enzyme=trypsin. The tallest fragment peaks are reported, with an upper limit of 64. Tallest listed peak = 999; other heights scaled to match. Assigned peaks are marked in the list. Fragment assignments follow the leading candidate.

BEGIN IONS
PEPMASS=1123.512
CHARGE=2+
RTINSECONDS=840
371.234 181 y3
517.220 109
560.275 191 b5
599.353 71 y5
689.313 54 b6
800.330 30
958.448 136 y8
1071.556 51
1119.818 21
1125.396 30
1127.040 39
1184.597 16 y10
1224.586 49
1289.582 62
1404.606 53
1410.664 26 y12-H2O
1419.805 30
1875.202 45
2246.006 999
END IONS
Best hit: ALEM(+15.99)VEEEDLIDEDDIPVR
ID confidence: 90%
Alternatives: none in contention
Calculated mass: 2245.0308 Da
Matched intensity: 31%
Backbone bonds with an ion: 6 of 18
Precursor neutral mass: 2245.009 Da